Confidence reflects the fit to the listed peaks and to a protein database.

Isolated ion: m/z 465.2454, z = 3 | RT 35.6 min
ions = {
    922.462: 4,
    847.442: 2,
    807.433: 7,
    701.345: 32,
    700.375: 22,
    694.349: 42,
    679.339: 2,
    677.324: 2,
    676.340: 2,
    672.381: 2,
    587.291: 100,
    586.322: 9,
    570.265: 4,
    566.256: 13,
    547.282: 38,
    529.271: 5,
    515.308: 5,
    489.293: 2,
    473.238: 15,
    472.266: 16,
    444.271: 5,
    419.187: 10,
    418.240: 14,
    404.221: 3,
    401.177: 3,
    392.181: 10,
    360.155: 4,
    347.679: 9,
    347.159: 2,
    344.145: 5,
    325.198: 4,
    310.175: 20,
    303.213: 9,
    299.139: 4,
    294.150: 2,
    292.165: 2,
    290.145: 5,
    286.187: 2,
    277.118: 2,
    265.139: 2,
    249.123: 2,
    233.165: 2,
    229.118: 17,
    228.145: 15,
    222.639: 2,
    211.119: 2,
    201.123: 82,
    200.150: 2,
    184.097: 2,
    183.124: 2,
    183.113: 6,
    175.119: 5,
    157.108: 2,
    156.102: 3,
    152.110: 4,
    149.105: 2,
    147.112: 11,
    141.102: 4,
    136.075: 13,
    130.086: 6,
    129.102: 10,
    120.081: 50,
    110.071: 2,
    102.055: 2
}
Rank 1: RAPFDLFEN[Deamidated]RK
Confidence in the match: confident, 99%
Modifications: deamidation on N9 | Molecular formula: C63H96N18O18 | Precursor error: -0.5 ppm | Matched intensity: 76% | Bonds covered: 9 of 10 | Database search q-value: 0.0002
What each peak is: 102.055 = E immonium, 120.081 = F immonium, 129.102 = y1-H2O, 130.086 = y1-NH3, 147.112 = y1, 152.110 = y2^2, 200.150 = a2, 201.123 = internal DL-CO, 211.119 = b2-NH3, 228.145 = b2, 229.118 = internal DL, 249.123 = internal FE-CO, 265.139 = y4-H2O^2, 277.118 = internal FE, 286.187 = y2-NH3, 294.150 = b5^2, 303.213 = y2, 325.198 = b3, 347.679 = y5^2, 360.155 = internal PFD, 401.177 = internal EN[Deamidated]R, 404.221 = y6^2, 418.240 = y3, 444.271 = a4, 472.266 = b4, 473.238 = internal PFDL, 529.271 = y4-H2O, 547.282 = y4, 570.265 = b5-NH3, 587.291 = b5, 672.381 = a6, 676.340 = y5-H2O, 677.324 = y5-NH3, 694.349 = y5, 700.375 = b6, 807.433 = y6, 847.442 = b7, 922.462 = y7

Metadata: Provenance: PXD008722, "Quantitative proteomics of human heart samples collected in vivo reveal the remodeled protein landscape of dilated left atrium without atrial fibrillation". Organism: Homo sapiens. Conditions of this sample: material: right atrium biopsy; clinical group: mitral valve regurgitation; fraction: 12. Proteins were proteolysed with trypsin. Spectra from Q Exactive, fragmentation method HCD.